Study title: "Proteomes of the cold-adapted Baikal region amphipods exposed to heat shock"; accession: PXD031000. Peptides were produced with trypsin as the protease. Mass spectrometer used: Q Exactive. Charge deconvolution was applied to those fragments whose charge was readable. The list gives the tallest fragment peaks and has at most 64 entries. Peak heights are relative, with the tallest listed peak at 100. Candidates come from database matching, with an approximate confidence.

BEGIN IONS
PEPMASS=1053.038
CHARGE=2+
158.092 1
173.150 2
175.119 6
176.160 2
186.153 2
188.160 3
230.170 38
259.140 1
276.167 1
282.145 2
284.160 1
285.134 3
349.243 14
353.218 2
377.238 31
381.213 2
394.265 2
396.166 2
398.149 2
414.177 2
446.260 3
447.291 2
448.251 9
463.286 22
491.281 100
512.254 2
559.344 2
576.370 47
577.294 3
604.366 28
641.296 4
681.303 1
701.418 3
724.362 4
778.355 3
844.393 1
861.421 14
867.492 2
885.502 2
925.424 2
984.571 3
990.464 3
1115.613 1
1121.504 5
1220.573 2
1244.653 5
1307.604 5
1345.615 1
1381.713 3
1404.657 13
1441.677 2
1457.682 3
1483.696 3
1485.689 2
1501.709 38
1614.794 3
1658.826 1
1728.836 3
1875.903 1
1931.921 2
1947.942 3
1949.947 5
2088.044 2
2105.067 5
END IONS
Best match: (+229.16)-FNLPPSVMEHFETATR (confidence 99%)
Modified residues: a TMT 6/10/11-plex tag on the N-terminus; Monoisotopic mass: 2104.0615 Da; Explained intensity: 90%; Backbone bonds with an ion: 14 of 15; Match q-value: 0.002; Observed mass: 2104.061 Da; Stretches of unproven order: T13-A14
Identified fragments: [(158.092, "y(1)-NH3"), (175.119, "y(1)"), (230.170, "tag ion"), (259.140, "y(2)-NH3"), (276.167, "y(2)"), (282.145, "internal-PPS"), (284.160, "internal-PSV"), (285.134, "internal-HF"), (349.243, "a(1)"), (377.238, "b(1)"), (381.213, "internal-PPSV"), (396.166, "internal-EHF-H2O"), (398.149, "internal-MEH"), (414.177, "internal-EHF"), (448.251, "y(4)"), (463.286, "a(2)"), (491.281, "b(2)"), (512.254, "internal-PPSVM"), (576.370, "a(3)"), (577.294, "y(5)"), (604.366, "b(3)"), (641.296, "internal-PPSVME"), (681.303, "internal-PSVMEH"), (701.418, "b(4)"), (724.362, "y(6)"), (844.393, "y(7)-NH3"), (861.421, "y(7)"), (867.492, "b(6)-H2O"), (885.502, "b(6)"), (984.571, "b(7)"), (990.464, "y(8)"), (1115.613, "b(8)"), (1121.504, "y(9)"), (1220.573, "y(10)"), (1244.653, "b(9)"), (1307.604, "y(11)"), (1381.713, "b(10)"), (1404.657, "y(12)"), (1483.696, "y(13)-H2O"), (1501.709, "y(13)"), (1614.794, "y(14)"), (1728.836, "y(15)"), (2105.067, "parent")]